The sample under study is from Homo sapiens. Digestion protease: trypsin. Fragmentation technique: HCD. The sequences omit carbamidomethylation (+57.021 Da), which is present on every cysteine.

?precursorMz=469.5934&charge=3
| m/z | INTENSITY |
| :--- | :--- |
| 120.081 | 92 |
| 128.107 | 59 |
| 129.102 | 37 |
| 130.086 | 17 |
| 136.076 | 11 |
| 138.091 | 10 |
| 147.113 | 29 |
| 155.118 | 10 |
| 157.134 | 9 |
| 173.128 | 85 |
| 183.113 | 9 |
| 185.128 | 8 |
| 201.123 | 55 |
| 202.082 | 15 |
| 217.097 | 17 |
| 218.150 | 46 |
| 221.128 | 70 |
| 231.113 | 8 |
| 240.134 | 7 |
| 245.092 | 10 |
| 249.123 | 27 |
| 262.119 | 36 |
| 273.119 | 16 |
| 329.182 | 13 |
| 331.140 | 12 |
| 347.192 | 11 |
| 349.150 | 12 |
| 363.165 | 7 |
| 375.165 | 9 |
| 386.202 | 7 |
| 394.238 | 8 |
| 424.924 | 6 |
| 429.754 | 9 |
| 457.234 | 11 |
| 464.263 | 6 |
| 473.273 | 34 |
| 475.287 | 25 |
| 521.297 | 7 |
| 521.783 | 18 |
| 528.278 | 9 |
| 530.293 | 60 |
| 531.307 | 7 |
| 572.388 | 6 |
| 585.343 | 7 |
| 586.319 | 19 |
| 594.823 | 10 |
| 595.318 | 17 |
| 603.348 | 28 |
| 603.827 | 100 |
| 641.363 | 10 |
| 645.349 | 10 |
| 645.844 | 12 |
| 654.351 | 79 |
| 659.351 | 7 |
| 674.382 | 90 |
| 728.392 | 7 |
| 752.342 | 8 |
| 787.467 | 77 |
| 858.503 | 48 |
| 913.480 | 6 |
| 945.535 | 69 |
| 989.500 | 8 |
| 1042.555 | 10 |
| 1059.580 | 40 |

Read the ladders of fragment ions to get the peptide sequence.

The precursor appears at m/z 469.5934 with charge 3+; its neutral mass is 1405.758 Da.

Reading from the C-terminal end, the y series starts at water plus a proton (19.018):
y1 147.113: +128.095 = K
y2 218.150: +71.037 = A
y3 347.192: +129.042 = E
y4 475.287: +128.095 = K
y5 603.348: +128.061 = Q
y6 674.382: +71.034 = A
y7 787.467: +113.085 = L/I
y8 858.503: +71.036 = A
y9 945.535: +87.032 = S
y10 1059.580: +114.045 = N
End of the y ladder to MH+: 347.19 = a stretch that the mass alone does not identify

Combined: [347.19 Da]NSALAQKEAK. These steps give only the mass of each gap. Mass does not tell L from I, so L stands for either.

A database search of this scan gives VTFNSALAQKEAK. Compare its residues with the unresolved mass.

- VTF: calculated 347.185, observed 347.19
Total: 1405.757 Da calculated, 1405.758 Da from the precursor.

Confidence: 99%
Identified fragments: {"imm F": 120.081, "y1-H2O": 129.102, "y1-NH3": 130.086, "y1": 147.113, "int. AL-CO": 157.134, "a2": 173.128, "b2-H2O": 183.113, "int. AL": 185.128, "b2": 201.123, "int. NS": 202.082, "y2": 218.150, "int. TF-CO": 221.128, "int. TF-H2O": 231.113, "int. TF": 249.123, "int. FN": 262.119, "int. NSA": 273.119, "y3-H2O": 329.182, "int. FNS-H2O": 331.140, "y3": 347.192, "int. FNS": 349.150, "int. TFN": 363.165, "int. QKE": 386.202, "y7++": 394.238, "y8++": 429.754, "y9-H2O++": 464.263, "y9++": 473.273, "y4": 475.287, "b10-H2O++": 521.783, "y10++": 530.293, "y5-NH3": 586.319, "y11-H2O++": 594.823, "b11++": 595.318, "y5": 603.348, "y11++": 603.827, "y12-H2O++": 645.349, "y12-NH3++": 645.844, "y12++": 654.351, "y6": 674.382, "y7": 787.467, "y8": 858.503, "y9": 945.535, "y10": 1059.580}